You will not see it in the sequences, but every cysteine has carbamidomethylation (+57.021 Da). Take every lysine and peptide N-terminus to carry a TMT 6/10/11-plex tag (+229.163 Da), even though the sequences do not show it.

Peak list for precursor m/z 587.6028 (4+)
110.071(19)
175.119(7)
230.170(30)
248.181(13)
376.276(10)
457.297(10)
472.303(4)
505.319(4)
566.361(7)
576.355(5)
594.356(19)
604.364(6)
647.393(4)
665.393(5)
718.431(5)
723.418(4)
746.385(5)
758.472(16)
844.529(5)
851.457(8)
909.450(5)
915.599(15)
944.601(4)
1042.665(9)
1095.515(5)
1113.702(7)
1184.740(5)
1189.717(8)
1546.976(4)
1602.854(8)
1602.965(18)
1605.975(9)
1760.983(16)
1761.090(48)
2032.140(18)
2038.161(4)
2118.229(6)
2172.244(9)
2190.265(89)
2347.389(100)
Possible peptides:
1. AEELEKPKETEK (confidence 0.90)
Mods: only the fixed ones
Molecular formula: C93[13C]16H183N19[15N]4O32
Precursor mass error: +0.1 ppm
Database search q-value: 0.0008
Protein: Craniofacial development protein 1 (CFDP1, Q9UEE9)
Position in protein: 151-162
Neutral mass: 2346.382 Da
Residues whose order the peaks leave open: A1-E5, P7-T10
Peak annotations: 230.17 [tag ion] | 376.28 [y1] | 505.32 [y2] | 1189.72 [y6] | 1546.98 [y7] | 2347.39 [p]

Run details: This one is from Homo sapiens. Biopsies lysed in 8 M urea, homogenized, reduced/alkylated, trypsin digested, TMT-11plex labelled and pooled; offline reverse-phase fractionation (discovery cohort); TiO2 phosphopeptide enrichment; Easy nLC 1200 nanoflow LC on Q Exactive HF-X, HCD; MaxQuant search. The sample: material: esophageal biopsy; multiplexed: Barrett's esophagus, paired adjacent normal and non-Barrett's control biopsies. Proteins were subjected to digestion with trypsin. These spectra were measured on Q Exactive HF-X. The software merged each recognised isotope cluster into one peak at charge 1.